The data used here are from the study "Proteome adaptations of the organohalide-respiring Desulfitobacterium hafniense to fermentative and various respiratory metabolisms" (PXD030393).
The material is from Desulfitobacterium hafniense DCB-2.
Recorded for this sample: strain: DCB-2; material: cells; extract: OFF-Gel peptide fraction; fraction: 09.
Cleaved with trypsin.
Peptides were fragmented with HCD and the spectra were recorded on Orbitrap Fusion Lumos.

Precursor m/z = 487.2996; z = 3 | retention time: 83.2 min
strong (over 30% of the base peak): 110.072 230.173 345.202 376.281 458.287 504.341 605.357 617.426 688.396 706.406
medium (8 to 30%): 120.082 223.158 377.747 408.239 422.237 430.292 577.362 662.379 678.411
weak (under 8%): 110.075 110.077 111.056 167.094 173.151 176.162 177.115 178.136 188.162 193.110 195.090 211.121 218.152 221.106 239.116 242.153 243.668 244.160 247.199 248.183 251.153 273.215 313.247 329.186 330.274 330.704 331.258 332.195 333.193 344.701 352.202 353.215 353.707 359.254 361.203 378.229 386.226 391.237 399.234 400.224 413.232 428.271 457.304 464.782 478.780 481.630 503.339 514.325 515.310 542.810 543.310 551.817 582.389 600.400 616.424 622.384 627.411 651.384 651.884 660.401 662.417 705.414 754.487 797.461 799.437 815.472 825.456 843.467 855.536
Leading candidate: (tmt)-DLFTHLQK(tmt)
Posterior probability: 99%
Other candidates: none found
Formula: C62[13C]8H112N14[15N]2O17; Precursor error: +11.6 ppm; Cleavages seen: 7 of 7; Protein match: ABC transporter related (Dhaf_2528, B8FUE1); Protein positions: 97-104; Taxon: Desulfitobacterium hafniense; Stretches of unproven order: none
Ions assigned:
ion	m/z
imm(H)	110.072
imm(F)	120.082
int TH-CO	211.121
int TH-H2O	221.106
int HL-CO	223.158
intact tag	230.173
int TH	239.116
int LQ	242.153
y2-NH3 2+	244.160
int HL	251.153
b1	345.202
int THL	352.202
y1-NH3	359.254
y1	376.281
y4 2+	377.747
b5-H2O 2+	413.232
b5 2+	422.237
y5 2+	428.271
a2	430.292
b2	458.287
b6 2+	478.780
precursor-NH3 3+	481.630
y2	504.341
b7 2+	542.810
b7 2+ 13C	543.310
a3	577.362
y3-NH3	600.400
b3	605.357
y3	617.426
a4	678.411
b4-H2O	688.396
b4	706.406
y4	754.487
a5	815.472
b5-H2O	825.456
b5	843.467
y5	855.536